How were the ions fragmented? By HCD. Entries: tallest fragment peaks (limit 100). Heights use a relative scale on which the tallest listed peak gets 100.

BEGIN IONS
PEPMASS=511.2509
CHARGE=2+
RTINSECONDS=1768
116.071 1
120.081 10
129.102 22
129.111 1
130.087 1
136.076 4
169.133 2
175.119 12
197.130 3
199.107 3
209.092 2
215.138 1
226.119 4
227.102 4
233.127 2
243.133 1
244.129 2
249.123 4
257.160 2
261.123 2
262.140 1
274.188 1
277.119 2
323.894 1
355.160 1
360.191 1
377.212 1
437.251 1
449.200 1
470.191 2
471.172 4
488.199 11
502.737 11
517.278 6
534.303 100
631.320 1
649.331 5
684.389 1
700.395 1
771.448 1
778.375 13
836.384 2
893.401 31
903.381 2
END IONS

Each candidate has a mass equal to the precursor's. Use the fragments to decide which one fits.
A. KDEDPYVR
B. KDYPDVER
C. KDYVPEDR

Candidate A. b and y ions with a match: 9 for A, 4 for B and 4 for C.

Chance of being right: 99%
What each peak is:
y_1 +R: 175.12
y_2 +V: 274.19
y_3 +Y: 437.25
y_4 +P: 534.30
y_5 +D: 649.33
y_6 +E: 778.38
y_7 +D: 893.40
b_2 +KD: 244.13
b_4 +ED: 488.20
y_2-NH3: 257.16
y_4-NH3: 517.28
y_5-H2O: 631.32
b_2-H2O: 226.12
b_2-NH3: 227.10
b_3-H2O: 355.16
b_4-H2O: 470.19
b_4-NH3: 471.17
precursor-NH3^2: 502.74
internal-PY-CO: 233.13
internal-PY: 261.12
internal-PYV: 360.19
immonium Y: 136.08